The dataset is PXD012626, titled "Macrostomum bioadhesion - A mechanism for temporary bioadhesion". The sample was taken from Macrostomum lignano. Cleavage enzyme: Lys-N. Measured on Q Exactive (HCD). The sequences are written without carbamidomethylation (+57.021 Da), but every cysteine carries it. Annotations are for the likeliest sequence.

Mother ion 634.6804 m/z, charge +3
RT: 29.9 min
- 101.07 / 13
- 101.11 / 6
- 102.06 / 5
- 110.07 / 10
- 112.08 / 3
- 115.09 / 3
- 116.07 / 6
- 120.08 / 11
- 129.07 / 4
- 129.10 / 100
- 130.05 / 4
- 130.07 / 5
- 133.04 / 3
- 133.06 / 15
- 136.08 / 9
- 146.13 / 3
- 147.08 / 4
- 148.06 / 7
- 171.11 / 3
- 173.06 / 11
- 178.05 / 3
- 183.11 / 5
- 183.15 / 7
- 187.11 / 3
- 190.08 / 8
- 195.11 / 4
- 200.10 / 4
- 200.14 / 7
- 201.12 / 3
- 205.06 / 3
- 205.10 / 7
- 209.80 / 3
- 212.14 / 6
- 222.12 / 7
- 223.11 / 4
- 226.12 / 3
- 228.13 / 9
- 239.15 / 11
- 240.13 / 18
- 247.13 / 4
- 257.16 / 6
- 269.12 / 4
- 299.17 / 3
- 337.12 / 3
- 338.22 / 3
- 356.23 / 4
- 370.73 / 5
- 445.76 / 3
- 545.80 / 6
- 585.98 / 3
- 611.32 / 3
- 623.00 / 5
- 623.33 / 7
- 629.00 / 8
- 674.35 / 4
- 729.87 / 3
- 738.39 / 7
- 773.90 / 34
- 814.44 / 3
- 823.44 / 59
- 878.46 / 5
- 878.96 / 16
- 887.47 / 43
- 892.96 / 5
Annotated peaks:
101.07  Q immonium
101.11  a1
102.06  E immonium
120.08  F immonium
130.05  y1-H2O
148.06  y1
171.11  internal-VA
200.10  internal-AQ
200.14  internal-QV-CO
228.13  internal-QV
239.15  b2-H2O
240.13  b2-NH3
247.13  y2
257.16  b2
299.17  internal-QVA
338.22  b3-H2O
356.23  b3
445.76  y7 2+
545.80  y9 2+
611.32  b11-H2O 2+
629.00  p-NH3 3+
674.35  y11 2+
729.87  y12-NH3 2+
738.39  y12 2+
773.90  y13 2+
814.44  y14-H2O 2+
823.44  y14 2+
878.46  y15-H2O 2+
878.96  y15-NH3 2+
887.47  y15 2+
Sequence: KQVAQQEAERARFLVE (near certain)
Modified residues: none | Precursor mass error: +3.9 ppm | Intensity explained: 53% | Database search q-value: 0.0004 | Residues the ladder does not order: Q6-E7, A8-E9, R10-L14